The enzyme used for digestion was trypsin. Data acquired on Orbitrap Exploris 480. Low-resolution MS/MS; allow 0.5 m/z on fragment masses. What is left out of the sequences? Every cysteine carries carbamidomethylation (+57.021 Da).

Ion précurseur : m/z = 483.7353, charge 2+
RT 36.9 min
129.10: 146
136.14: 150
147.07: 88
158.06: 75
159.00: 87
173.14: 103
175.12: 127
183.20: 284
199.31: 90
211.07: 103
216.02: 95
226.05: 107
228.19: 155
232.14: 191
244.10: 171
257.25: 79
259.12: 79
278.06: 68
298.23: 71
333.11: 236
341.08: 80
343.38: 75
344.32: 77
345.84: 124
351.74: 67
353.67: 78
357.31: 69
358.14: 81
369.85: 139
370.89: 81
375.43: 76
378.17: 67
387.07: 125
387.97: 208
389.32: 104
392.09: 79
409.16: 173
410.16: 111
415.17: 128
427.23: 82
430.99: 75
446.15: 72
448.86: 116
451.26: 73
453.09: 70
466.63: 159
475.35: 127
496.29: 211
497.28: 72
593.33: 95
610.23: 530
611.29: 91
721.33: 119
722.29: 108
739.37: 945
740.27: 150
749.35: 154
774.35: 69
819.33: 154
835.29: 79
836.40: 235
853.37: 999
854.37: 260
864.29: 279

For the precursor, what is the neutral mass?
In daltons, 965.456, from (m/z − 1.00728) × 2.

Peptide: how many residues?
8 residues in total.

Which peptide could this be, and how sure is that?
INENYTGR
How sure: 99%
Other contenders: none found

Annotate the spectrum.
136.14 imm(Y) | 158.06 y1-NH3+ | 175.12 y1+ | 211.07 b2-NH3+ | 228.19 b2+ | 232.14 y2+ | 333.11 y3+ | 357.31 b3+ | 427.23 y7++ | 496.29 y4+ | 497.28 y4+ isotope | 610.23 y5+ | 611.29 y5+ isotope | 721.33 y6-H2O+ | 739.37 y6+ | 740.27 y6+ isotope | 774.35 b7-H2O+ | 835.29 y7-H2O+ | 836.40 y7-NH3+ | 853.37 y7+ | 854.37 y7+ isotope

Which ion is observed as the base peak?
The ion y7+ gives the peak at m/z 853.37; it corresponds to the last 7 residues (NENYTGR), charge 1+.

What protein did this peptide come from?
carotenoid 9,10-dioxygenase (cco, Q6A4I5), residues 409 to 416; it is shared, with other genes numbering 2.